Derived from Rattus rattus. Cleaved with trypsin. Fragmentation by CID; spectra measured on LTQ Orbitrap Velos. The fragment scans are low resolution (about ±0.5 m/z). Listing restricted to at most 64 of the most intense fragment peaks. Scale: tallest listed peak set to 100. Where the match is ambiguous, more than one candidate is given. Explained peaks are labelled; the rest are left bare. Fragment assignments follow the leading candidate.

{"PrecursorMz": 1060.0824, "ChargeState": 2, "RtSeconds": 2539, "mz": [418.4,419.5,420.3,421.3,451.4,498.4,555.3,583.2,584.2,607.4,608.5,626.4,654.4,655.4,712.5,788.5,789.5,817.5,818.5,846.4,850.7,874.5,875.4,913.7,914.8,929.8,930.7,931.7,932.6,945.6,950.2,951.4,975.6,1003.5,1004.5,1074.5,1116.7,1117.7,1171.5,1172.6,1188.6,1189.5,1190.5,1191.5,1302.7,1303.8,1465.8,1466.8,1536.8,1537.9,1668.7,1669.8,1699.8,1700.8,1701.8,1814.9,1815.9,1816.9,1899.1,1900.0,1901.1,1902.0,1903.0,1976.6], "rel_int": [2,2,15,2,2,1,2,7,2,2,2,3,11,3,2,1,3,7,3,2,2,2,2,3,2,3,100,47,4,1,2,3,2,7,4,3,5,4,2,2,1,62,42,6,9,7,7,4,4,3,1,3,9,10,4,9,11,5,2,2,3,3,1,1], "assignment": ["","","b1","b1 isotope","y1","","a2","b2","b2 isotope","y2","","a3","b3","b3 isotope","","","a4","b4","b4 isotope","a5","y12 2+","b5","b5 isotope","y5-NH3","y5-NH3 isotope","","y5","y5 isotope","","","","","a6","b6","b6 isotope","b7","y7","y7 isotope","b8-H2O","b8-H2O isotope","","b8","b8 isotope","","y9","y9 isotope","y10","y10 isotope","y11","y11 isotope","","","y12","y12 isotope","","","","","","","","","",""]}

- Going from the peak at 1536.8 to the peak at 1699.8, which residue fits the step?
  Subtraction gives 163.0, which matches the residue mass of tyrosine (Y) (163.1).

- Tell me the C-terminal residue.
  K, lysine.

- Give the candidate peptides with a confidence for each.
  - [+304.2054]-DYAYGEADPLIRK[+304.2054], 99%

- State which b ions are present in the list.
  b1, b2, b3, b4, b5, b6, b7 and b8.